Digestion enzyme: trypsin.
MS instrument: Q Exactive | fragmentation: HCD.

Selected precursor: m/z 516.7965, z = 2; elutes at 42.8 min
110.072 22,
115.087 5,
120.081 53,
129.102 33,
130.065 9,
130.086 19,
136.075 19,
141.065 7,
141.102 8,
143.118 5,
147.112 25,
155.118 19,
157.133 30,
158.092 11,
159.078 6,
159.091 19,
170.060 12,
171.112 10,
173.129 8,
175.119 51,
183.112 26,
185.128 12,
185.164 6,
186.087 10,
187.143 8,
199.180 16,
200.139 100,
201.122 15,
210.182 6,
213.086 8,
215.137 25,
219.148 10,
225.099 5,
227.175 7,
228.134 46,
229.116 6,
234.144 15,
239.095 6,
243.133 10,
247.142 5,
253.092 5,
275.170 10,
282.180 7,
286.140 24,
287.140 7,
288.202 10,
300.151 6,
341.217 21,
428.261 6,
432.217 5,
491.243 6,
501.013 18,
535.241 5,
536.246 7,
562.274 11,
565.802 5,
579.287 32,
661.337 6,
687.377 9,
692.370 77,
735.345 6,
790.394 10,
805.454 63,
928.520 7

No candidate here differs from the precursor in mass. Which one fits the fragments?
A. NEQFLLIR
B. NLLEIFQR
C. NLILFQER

NLILFQER (C).

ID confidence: 0.95
Peaks accounted for: 175.119 [y1], 432.217 [y3], 579.287 [y4], 692.370 [y5], 805.454 [y6], 228.134 [b2], 341.217 [b3], 158.092 [y1-17], 200.139 [a2], 199.180 [internal LI-28], 227.175 [internal LI], 120.081 [imm(F)]